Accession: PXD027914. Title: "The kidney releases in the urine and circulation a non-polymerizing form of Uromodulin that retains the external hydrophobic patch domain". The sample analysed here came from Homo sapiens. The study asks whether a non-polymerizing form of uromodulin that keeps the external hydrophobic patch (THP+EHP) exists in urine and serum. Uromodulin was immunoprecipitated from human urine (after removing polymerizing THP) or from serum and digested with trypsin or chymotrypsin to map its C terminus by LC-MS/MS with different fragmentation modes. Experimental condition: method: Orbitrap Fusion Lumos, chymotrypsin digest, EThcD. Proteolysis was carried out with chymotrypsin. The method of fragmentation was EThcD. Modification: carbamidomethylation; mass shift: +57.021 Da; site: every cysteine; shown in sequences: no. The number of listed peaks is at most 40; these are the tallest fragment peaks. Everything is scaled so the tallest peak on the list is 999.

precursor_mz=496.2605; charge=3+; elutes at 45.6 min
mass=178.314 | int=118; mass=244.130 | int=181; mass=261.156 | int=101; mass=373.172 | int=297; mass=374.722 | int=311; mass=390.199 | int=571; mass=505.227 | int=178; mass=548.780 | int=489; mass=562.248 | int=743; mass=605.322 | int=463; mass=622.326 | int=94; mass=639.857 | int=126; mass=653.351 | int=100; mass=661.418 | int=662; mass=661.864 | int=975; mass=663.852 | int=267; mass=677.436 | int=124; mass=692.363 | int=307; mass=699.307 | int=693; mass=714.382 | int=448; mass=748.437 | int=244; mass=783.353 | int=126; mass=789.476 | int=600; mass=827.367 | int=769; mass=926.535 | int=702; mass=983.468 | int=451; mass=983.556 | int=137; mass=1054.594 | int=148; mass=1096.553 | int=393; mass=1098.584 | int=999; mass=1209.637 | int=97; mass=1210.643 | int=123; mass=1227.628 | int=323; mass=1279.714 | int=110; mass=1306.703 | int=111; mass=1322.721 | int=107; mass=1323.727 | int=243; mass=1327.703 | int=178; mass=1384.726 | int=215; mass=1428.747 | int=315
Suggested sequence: SGVEDGHQRIILY
Posterior probability: 99%
Elemental formula: C65H103N19O21
Theoretical neutral mass: 1485.7576 Da
Bond coverage: 12 of 12
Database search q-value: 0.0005
From protein: Collagen alpha-1(XV) chain (COL15A1, P39059)
Species: Homo sapiens
Observed mass: 1485.760 Da
Assignments: 677.44: y5, 622.33: y10²⁺, 661.42: z5, 789.48: z6, 926.54: z7, 983.56: z8, 1098.58: z9, 1227.63: z10, 663.85: z11²⁺, 692.36: z12²⁺, 244.13: b3, 373.17: b4, 653.35: b12²⁺, 261.16: c3, 390.20: c4, 505.23: c5, 562.25: c6, 699.31: c7, 827.37: c8, 983.47: c9, 1096.55: c10, 548.78: c10²⁺, 1209.64: c11, 605.32: c11²⁺, 1322.72: c12, 661.86: c12²⁺, 1327.70: z11+H, 1384.73: z12+H, 1210.64: c11+i